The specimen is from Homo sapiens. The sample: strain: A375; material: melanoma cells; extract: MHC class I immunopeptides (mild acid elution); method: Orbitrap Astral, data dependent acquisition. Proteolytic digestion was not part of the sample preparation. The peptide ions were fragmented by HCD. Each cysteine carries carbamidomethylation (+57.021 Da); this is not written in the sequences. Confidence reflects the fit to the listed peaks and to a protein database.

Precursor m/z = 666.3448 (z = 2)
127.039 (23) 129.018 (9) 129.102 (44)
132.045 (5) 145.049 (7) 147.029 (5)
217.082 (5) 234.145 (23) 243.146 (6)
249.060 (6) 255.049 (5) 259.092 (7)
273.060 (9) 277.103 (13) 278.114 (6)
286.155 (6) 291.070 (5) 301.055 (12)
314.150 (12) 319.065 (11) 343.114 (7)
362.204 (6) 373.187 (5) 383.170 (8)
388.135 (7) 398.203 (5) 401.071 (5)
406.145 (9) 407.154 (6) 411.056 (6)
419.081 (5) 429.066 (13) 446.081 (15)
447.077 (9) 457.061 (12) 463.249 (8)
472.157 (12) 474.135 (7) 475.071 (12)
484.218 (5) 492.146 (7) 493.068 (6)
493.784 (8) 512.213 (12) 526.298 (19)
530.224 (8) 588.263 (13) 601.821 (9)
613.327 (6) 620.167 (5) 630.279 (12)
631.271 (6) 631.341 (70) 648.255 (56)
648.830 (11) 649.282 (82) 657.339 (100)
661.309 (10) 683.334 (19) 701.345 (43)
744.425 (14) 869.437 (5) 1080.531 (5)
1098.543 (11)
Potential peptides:
1. ESENKIPATQKS (prob. 99%)
Matched intensity: 40% | Cleavages seen: 8 of 11 | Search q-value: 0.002 | Source protein: Heat shock factor-binding protein 1 (HSBP1, O75506) | Organism: Homo sapiens | Residues whose order the peaks leave open: N4-K5, P7-A8, K11-S12
Fragment annotation:
p-18^2+ 657.339
y6 631.341
b6 701.345
y2 234.145
b6-18 683.334
int. PATQK 526.298
y7 744.425
b5 588.263
b10 1098.543
y11^2+ 601.821
y9^2+ 493.784
y4 463.249
y6-18 613.327
y3 362.204
b10-18 1080.531
b8 869.437
int. PATQ 398.203
b2 217.082